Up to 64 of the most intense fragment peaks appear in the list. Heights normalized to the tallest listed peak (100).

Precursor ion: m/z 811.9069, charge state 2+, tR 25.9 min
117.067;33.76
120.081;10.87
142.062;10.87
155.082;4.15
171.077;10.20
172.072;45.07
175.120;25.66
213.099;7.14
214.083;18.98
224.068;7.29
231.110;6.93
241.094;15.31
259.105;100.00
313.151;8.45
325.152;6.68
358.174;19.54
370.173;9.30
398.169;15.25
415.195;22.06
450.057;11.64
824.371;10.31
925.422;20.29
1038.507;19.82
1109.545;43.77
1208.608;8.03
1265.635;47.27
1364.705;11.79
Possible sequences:
- (+57.02)-SNVGVALTFNC(+57.02)VER [0.70]
Assigned peaks: a_1+ (117.067), immonium F (120.081), y_1+ (175.120), a_2+ (231.110), b_2-H2O+ (241.094), b_2+ (259.105), b_3+ (358.174), b_4-NH3+ (398.169), b_4+ (415.195), y_6+ (824.371), y_7+ (925.422), y_8+ (1038.507), y_9+ (1109.545), y_10+ (1208.608), y_11+ (1265.635), y_12+ (1364.705)

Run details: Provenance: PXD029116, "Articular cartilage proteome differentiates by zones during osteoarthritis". Biological source: Homo sapiens. Sample conditions: material: articular cartilage; extract: superficial zone. Proteolysis: trypsin. Measurements were performed with Q Exactive as the instrument.